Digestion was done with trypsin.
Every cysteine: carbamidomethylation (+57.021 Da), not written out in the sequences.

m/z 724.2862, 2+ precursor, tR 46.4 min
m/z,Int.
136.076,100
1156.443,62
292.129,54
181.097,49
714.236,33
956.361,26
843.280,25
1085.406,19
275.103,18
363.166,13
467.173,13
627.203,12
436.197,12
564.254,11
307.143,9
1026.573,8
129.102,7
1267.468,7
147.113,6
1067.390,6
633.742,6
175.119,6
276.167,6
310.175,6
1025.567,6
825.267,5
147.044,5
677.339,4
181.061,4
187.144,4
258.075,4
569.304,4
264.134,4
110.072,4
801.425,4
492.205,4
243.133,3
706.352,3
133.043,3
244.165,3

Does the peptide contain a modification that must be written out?
No.

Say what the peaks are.
imm. Y (136.076) | y9 (1156.443) | b2 (292.129) | y5 (714.236) | y7 (956.361) | y6 (843.280) | y8 (1085.406) | b2-NH3 (275.103) | b3 (363.166) | y3 (467.173) | y4 (627.203) | y2 (307.143) | y1-H2O (129.102) | y10-NH3 (1267.468) | y1 (147.113) | y8-H2O (1067.390) | y10-H2O 2+ (633.742) | y6-H2O (825.267) | a2 (264.134) | b4 (492.205) | int EL (243.133) | imm. C(cam) (133.043)

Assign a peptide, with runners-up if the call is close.
  YQAELESCCCK: very high

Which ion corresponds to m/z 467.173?
The ion at m/z 467.173 is y3, corresponding to the last 3 residues (CCK), charge 1+.

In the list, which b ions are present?
b2, b3 and b4.

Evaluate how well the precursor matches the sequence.
+0.1 ppm, based on a calculated m/z of 724.2862.

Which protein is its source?
Mitochondrial potassium channel ATP-binding subunit (Abcb8, Q9CXJ4), residues 339 to 349.